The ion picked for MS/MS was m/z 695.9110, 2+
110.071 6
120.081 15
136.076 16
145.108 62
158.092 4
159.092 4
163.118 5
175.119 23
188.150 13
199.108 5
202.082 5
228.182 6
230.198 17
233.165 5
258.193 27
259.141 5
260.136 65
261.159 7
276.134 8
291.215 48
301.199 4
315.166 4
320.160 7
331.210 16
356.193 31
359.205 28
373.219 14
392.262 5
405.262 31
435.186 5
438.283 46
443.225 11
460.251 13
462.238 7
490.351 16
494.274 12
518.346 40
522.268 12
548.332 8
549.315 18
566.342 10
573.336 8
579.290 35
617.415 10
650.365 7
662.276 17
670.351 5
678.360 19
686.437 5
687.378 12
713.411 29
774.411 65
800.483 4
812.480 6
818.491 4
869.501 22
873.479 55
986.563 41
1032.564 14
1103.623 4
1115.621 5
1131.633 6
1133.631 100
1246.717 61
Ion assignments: y1 = 175.119, y3 = 373.219, y4 = 460.251, y5 = 573.336, y6 = 687.378, y7 = 774.411, y8 = 873.479, y9 = 986.563, y10 = 1133.631, b1 = 258.193, b2 = 405.262, b3 = 518.346, b4 = 617.415, b6 = 818.491, y1-NH3 = 158.092, y2-NH3 = 259.141, y3-NH3 = 356.193, y4-NH3 = 443.225, y6-NH3 = 670.351, y10-H2O = 1115.621, b5-H2O = 686.437, b6-H2O = 800.483, a1 = 230.198, a3 = 490.351, int PT = 199.108, int SN = 202.082, int FL-CO = 233.165, int FL = 261.159, int SNL = 315.166, F immonium = 120.081, whole tag = 145.108
Proposed peptides: {"[+144.1021]-IFLVSNLSPTR": "firm, 99%"}
Modifications: an iTRAQ 4-plex tag on the N-terminus
Formula: C61[13C]3H107N16[15N]O17
Observed mass: 1389.807 Da
Order not fixed by the main ion series: P9-T10

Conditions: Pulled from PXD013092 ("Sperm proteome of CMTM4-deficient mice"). Source species: Mus musculus. Experimental condition: material: sperm; itraq mix: Cmtm4 knockout and wild type. Protein digestion was performed with trypsin. These spectra were measured on Q Exactive.